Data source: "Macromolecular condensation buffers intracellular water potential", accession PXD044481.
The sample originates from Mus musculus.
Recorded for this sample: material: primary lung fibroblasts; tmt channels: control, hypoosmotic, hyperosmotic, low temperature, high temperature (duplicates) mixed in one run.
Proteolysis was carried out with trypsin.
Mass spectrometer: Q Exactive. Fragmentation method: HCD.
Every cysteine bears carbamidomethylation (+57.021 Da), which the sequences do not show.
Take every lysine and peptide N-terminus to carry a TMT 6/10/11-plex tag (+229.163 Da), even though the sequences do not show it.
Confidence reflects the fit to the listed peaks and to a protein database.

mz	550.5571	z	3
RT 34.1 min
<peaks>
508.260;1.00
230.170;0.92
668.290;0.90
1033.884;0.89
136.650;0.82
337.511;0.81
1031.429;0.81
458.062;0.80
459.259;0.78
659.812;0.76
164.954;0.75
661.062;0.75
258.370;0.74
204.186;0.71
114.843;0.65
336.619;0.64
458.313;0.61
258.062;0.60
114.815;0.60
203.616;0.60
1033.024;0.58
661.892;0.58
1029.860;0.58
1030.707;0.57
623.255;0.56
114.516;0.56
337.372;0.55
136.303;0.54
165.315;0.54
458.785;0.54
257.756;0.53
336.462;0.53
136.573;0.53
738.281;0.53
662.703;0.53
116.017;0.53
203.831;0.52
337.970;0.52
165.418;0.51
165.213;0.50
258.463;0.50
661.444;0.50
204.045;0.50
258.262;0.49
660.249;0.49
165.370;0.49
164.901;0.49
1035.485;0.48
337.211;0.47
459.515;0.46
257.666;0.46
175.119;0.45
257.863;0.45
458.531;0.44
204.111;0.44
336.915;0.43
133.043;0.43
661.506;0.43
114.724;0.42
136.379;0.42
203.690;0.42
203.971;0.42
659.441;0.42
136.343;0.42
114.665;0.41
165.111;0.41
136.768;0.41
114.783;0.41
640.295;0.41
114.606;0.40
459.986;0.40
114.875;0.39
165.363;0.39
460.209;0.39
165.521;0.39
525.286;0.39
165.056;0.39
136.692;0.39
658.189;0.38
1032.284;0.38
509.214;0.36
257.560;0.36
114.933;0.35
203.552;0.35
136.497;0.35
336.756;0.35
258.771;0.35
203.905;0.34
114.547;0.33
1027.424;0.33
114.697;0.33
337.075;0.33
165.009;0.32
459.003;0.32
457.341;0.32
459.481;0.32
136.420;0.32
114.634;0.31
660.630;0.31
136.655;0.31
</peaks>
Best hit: YDCPM[Oxidation]DNSSCR (90%)
Mods: oxidation on M5
Precursor mass error: +0.7 ppm
Share of listed intensity explained: 11%
Residues whose order the peaks leave open: Y1-D2, P4-M5, S8-C10
Fragment matches: immonium C(cam) 133.04, y1 175.12, tag ion 230.17, b2 508.26, y4 509.21, y5 623.26, a3 640.30, b3 668.29, y6 738.28